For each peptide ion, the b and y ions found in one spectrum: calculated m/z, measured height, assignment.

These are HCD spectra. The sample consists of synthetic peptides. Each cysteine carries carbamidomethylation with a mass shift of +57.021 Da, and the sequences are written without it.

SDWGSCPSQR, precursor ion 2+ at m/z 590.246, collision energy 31
175.119=6(y1) 203.066=7(b2) 303.178=2(y2) 389.146=5(b3) 390.210=3(y3) 446.167=9(b4) 487.262=51(y4) 489.217=14(y8(2+)) 533.199=3(b5) 647.293=26(y5)
734.325=37(y6) 791.346=100(y7) 977.426=14(y8)

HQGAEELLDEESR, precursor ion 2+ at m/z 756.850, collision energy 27
175.119=4(y1) 262.151=18(y2) 266.125=74(b2) 323.146=4(b3) 391.194=6(y3) 394.183=7(b4) 520.236=24(y4) 523.226=5(b5) 635.263=15(y5) 652.269=7(b6)
688.320=26(y12(2+)) 748.347=57(y6) 765.353=7(b7) 861.431=14(y7) 878.437=5(b8) 990.474=13(y8) 993.464=13(b9) 1119.516=12(y9) 1122.506=3(b10) 1190.554=9(y10)
1247.575=100(y11) 1251.549=8(b11) 1375.634=22(y12)

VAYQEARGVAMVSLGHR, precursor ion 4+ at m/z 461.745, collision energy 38
156.593=1(y2(2+)) 171.113=18(b2) 175.119=60(y1) 241.645=3(y4(2+)) 285.161=8(y5(2+)) 312.178=10(y2) 369.199=57(y3) 438.222=7(b8(2+)) 482.283=29(y4) 569.315=100(y5)
668.384=31(y6) 691.870=27(y13(2+)) 738.387=6(b14(2+)) 755.899=33(y14(2+)) 799.424=11(y7) 870.461=12(y8) 875.437=30(b8) 1026.551=8(y10) 1045.542=8(b10) 1176.583=3(b11)

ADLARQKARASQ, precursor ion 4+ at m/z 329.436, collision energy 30
147.076=11(y1) 187.071=15(b2) 234.108=2(y2) 376.891=7(y10(3+)) 415.234=6(y11(3+)) 461.247=7(y4) 472.773=8(y8(2+)) 505.796=4(b9(2+)) 508.291=100(y9(2+)) 532.284=17(y5)
541.315=3(b10(2+)) 564.833=9(y10(2+)) 660.379=6(y6) 788.437=3(y7)

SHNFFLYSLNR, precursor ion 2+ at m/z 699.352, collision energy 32
175.119=14(y1) 225.098=100(b2) 289.162=2(y2) 339.141=27(b3) 402.246=4(y3) 486.210=12(b4) 489.278=15(y4) 633.278=5(b5) 652.341=25(y5) 655.836=7(y10(2+))
746.362=4(b6) 765.425=26(y6) 912.494=36(y7) 1059.562=36(y8) 1173.605=66(y9)

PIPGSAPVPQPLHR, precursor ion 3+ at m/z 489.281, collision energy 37
175.119=25(y1) 211.144=15(b2) 261.661=4(y4(2+)) 312.178=8(y2) 365.218=3(b4) 374.217=14(y6(2+)) 425.262=5(y3) 452.250=2(b5) 522.315=98(y4) 620.340=1(b7)
628.349=1(y12(2+)) 650.373=9(y5) 719.409=3(b8) 747.426=100(y6) 846.494=5(y7) 943.547=54(y8) 1014.584=3(y9) 1101.616=3(y10) 1158.638=6(y11)

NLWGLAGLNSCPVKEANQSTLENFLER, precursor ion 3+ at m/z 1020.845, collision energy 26
175.119=4(y1) 228.134=9(b2) 304.162=1(y2) 414.214=8(b3) 471.235=8(b4) 584.319=3(b5) 655.356=3(b6) 678.357=3(y5) 712.378=1(b7) 807.400=3(y6)
920.484=4(y7) 937.984=5(y16(2+)) 976.986=1(b18(2+)) 1017.999=2(y17(2+)) 1021.531=100(y8) 1061.515=3(y18(2+)) 1108.563=7(y9) 1118.537=3(y19(2+)) 1175.079=4(y20(2+)) 1186.567=2(b11)
1203.589=8(y21(2+)) 1236.622=2(y10) 1239.108=10(y22(2+)) 1295.650=2(y23(2+)) 1322.645=2(b24(2+)) 1324.161=10(y24(2+)) 1350.665=3(y11) 1382.688=1(b13) 1417.201=5(y25(2+)) 1550.745=2(y13)

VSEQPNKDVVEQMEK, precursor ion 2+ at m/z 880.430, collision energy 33
147.113=33(y1) 187.108=19(b2) 276.155=33(y2) 316.150=14(b3) 407.196=40(y3) 444.209=23(b4) 499.251=5(b9(2+)) 535.254=26(y4) 553.282=5(y9(2+)) 610.303=5(y10(2+))
613.307=7(b11(2+)) 655.305=5(b6) 658.829=40(y11(2+)) 664.297=33(y5) 677.336=7(b12(2+)) 763.365=26(y6) 783.400=9(b7) 787.380=12(y13(2+)) 830.896=19(y14(2+)) 862.434=23(y7)
898.427=14(b8) 977.461=26(y8) 997.495=23(b9) 1096.563=14(b10) 1105.556=12(y9) 1219.599=9(y10) 1225.606=16(b11) 1316.651=100(y11) 1353.664=7(b12) 1484.705=5(b13)

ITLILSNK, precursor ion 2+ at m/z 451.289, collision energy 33
147.113=45(y1) 215.139=100(b2) 261.156=25(y2) 328.223=16(b3) 348.188=50(y3) 441.307=3(b4) 461.272=61(y4) 574.356=43(y5) 687.440=52(y6) 788.488=36(y7)